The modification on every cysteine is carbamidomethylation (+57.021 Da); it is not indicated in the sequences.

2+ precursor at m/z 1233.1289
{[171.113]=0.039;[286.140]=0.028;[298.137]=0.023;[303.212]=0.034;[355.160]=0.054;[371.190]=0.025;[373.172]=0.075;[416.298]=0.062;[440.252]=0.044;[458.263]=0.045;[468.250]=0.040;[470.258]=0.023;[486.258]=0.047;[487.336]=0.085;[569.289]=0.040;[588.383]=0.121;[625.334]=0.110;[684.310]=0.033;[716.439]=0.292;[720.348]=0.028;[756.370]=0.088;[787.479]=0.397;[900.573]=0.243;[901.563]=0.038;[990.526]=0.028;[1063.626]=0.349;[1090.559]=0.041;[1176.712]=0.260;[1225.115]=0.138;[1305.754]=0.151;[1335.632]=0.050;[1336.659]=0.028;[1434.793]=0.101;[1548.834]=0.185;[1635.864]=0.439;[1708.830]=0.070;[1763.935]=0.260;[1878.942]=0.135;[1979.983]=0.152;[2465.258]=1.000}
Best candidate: GIDSLTDQSNEELYLAQTALRK [very strong, 99%]
Intensity explained: 87%
Bond coverage: 19 of 21
Taxon: Nitrososphaera viennensis
Observed mass: 2464.243 Da
Fragment ions:
{[171.113]=0.039 [b2];[286.140]=0.028 [b3];[298.137]=0.023 [?];[303.212]=0.034 [y2];[355.160]=0.054 [b4-H2O];[371.190]=0.025 [?];[373.172]=0.075 [b4];[416.298]=0.062 [y3];[440.252]=0.044 [?];[458.263]=0.045 [a5];[468.250]=0.040 [b5-H2O];[470.258]=0.023 [?];[486.258]=0.047 [b5];[487.336]=0.085 [y4];[569.289]=0.040 [b6-H2O];[588.383]=0.121 [y5];[625.334]=0.110 [?];[684.310]=0.033 [b7-H2O];[716.439]=0.292 [y6];[720.348]=0.028 [?];[756.370]=0.088 [?];[787.479]=0.397 [y7];[900.573]=0.243 [y8];[901.563]=0.038 [?];[990.526]=0.028 [?];[1063.626]=0.349 [y9];[1090.559]=0.041 [y19^2];[1176.712]=0.260 [y10];[1225.115]=0.138 [?];[1305.754]=0.151 [y11];[1335.632]=0.050 [?];[1336.659]=0.028 [?];[1434.793]=0.101 [y12];[1548.834]=0.185 [y13];[1635.864]=0.439 [y14];[1708.830]=0.070 [?];[1763.935]=0.260 [y15];[1878.942]=0.135 [y16];[1979.983]=0.152 [y17];[2465.258]=1.000 [prec]}

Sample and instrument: The sample was taken from Nitrososphaera viennensis EN76. The sample: strain: EN76; material: cells; treatment: copper limitation (TETA chelator); time: 13 days; extract: TRIzol protein extract. Peptides were generated by digestion with trypsin. Instrument | Q Exactive Plus. Fragments with a clear isotope pattern were recalculated as singly charged ions.